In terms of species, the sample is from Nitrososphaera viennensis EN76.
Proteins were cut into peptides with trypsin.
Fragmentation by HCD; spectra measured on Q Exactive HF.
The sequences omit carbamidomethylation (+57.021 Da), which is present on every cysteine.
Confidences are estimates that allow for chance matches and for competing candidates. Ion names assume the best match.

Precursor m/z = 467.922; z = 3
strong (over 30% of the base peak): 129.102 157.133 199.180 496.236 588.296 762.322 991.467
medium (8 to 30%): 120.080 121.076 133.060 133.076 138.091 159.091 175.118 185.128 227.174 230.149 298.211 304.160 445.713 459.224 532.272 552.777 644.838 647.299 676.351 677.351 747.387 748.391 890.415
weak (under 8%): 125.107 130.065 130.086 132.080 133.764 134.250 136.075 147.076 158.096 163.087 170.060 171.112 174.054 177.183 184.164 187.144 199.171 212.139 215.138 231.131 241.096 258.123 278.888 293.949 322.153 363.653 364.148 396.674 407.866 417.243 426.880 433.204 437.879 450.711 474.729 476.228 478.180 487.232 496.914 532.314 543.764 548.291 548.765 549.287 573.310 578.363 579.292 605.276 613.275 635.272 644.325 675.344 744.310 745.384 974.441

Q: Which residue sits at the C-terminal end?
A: R (arginine).

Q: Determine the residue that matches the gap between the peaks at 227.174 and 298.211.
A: A gap of 71.037 fits alanine (A), residue mass 71.037.

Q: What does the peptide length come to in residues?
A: It contains 12 residues.

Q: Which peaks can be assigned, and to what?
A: y1+ = 175.118, y2+ = 304.160, y3+ = 433.204, y4+ = 532.272, y5+ = 647.299, y6+ = 762.322, y7+ = 890.415, y7++ = 445.713, y8+ = 991.467, y8++ = 496.236, y9++ = 552.777, y10++ = 588.296, y11++ = 644.838, b2+ = 227.174, b3+ = 298.211, y4-NH3++ = 258.123, y6-H2O+ = 744.310, y8-NH3+ = 974.441, y8-H2O++ = 487.232, y10-H2O++ = 579.292, a2+ = 199.180, int. LA-CO = 157.133, int. LA = 185.128, int. IT-CO = 187.144, int. TK-H2O = 212.139, int. IT = 215.138, int. TK = 230.149

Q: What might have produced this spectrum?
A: LLAITKDDVEER (prob. 99%)